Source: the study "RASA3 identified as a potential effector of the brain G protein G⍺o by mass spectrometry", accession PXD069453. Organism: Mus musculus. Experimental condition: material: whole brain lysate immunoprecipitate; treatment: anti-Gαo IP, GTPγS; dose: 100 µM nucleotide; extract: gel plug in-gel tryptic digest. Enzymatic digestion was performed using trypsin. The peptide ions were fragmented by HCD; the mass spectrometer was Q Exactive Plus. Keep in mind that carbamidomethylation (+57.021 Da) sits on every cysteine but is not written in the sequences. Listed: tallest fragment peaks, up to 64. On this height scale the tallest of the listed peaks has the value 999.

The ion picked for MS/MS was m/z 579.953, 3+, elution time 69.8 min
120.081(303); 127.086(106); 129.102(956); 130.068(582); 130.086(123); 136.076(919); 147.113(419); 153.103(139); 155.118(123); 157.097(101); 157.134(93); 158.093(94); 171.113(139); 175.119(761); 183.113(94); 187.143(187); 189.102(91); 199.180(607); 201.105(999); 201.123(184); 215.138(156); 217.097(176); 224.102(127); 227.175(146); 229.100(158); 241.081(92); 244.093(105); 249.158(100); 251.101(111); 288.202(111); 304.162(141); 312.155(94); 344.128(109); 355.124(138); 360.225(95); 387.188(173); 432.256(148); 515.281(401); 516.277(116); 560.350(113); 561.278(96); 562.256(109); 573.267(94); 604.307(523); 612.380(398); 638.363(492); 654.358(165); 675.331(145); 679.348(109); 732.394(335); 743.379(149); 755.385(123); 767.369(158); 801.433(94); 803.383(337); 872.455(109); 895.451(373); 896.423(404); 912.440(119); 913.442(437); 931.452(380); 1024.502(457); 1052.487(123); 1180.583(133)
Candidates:
1. (+26)-AMDTLGVEYGDKERK, probability 0.85
Calculated mass: 1736.8403 Da | Share of listed intensity explained: 35% | Cleavages seen: 9 of 14 | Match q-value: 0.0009 | Protein: Guanine nucleotide-binding protein G(o) subunit alpha (Gnao1, P18872) | Taxon: Mus musculus
Interpreted peaks:
120.081(303) "unassigned"; 127.086(106) "unassigned"; 129.102(956) "y1-H2O"; 130.068(582) "unassigned"; 130.086(123) "y1-NH3"; 136.076(919) "Y immonium"; 147.113(419) "y1"; 153.103(139) "unassigned"; 155.118(123) "unassigned"; 157.097(101) "unassigned"; 157.134(93) "unassigned"; 158.093(94) "unassigned"; 171.113(139) "unassigned"; 175.119(761) "unassigned"; 183.113(94) "unassigned"; 187.143(187) "unassigned"; 189.102(91) "unassigned"; 199.180(607) "unassigned"; 201.105(999) "a2"; 201.123(184) "unassigned"; 215.138(156) "unassigned"; 217.097(176) "unassigned"; 224.102(127) "unassigned"; 227.175(146) "unassigned"; 229.100(158) "b2"; 241.081(92) "unassigned"; 244.093(105) "unassigned"; 249.158(100) "unassigned"; 251.101(111) "unassigned"; 288.202(111) "unassigned"; 304.162(141) "unassigned"; 312.155(94) "unassigned"; 344.128(109) "b3"; 355.124(138) "unassigned"; 360.225(95) "unassigned"; 387.188(173) "DTLG internal"; 432.256(148) "y3"; 515.281(401) "unassigned"; 516.277(116) "unassigned"; 560.350(113) "y4"; 561.278(96) "unassigned"; 562.256(109) "unassigned"; 573.267(94) "unassigned"; 604.307(523) "unassigned"; 612.380(398) "unassigned"; 638.363(492) "unassigned"; 654.358(165) "unassigned"; 675.331(145) "unassigned"; 679.348(109) "unassigned"; 732.394(335) "y6"; 743.379(149) "unassigned"; 755.385(123) "y13++"; 767.369(158) "unassigned"; 801.433(94) "unassigned"; 803.383(337) "unassigned"; 872.455(109) "unassigned"; 895.451(373) "y7"; 896.423(404) "unassigned"; 912.440(119) "unassigned"; 913.442(437) "unassigned"; 931.452(380) "unassigned"; 1024.502(457) "y8"; 1052.487(123) "unassigned"; 1180.583(133) "y10"